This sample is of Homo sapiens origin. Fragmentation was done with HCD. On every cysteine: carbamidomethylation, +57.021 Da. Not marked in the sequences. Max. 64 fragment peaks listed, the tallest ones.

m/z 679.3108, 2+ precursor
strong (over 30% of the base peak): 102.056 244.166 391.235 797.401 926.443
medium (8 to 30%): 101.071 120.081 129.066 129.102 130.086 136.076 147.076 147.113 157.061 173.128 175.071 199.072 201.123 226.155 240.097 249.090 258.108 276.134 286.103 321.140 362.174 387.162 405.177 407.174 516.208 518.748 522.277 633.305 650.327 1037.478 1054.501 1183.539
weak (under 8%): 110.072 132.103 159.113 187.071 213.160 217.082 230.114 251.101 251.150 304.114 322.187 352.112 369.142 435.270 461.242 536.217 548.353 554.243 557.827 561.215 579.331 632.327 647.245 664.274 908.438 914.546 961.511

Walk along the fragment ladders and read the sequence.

Precursor record: m/z 679.3108 | charge 2+ | neutral mass 1356.607 Da.

Take water plus a proton (19.018) as the start and read the y series from the C-terminus:
y1 147.113: +128.095 = K
y2 244.166: +97.053 = P
y3 391.235: +147.069 = F
y4 522.277: +131.042 = M
y5 650.327: +128.050 = Q
y6 797.401: +147.074 = F
y7 926.443: +129.042 = E
y8 1054.501: +128.058 = Q
y9 1183.539: +129.038 = E
How far from the last y ion to MH+? 174.08 = perhaps S + S

b ladder as read from the N-terminus, with a proton (1.007) as the base:
b2 175.071: +174.064 = perhaps S + S
b3 304.114: +129.043 = E
b5 561.215: +257.101 = maybe A + W, or C(+57.02) + P, or E + Q; order not shown

That gives [174.064 Da]EQEFQMFPK; these steps do not settle the rest.

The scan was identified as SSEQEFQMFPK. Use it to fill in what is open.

- SS: calculated 174.064, observed 174.064
Whole peptide: calculated 1356.602 Da, measured 1356.607.

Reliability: 0.99
Fragment matches: immonium Q at 101.071 | immonium E at 102.056 | immonium F at 120.081 | y1-H2O at 129.102 | y1-NH3 at 130.086 | a2 at 147.076 | y1 at 147.113 | b2-H2O at 157.061 | b2 at 175.071 | int SE-H2O at 199.072 | int SE at 217.082 | y2-H2O at 226.155 | int EQ-CO at 230.114 | int EQ-H2O at 240.097 | y2 at 244.166 | int EQ at 258.108 | int FQ at 276.134 | b3-H2O at 286.103 | b3 at 304.114 | y3 at 391.235 | int QEF at 405.177 | int FQM at 407.174 | y8-H2O++ at 518.748 | y4 at 522.277 | int EFQM at 536.217 | int FQMF at 554.243 | b5 at 561.215 | y5-NH3 at 633.305 | y5 at 650.327 | y6 at 797.401 | y7-H2O at 908.438 | y7 at 926.443 | y8-NH3 at 1037.478 | y8 at 1054.501 | y9 at 1183.539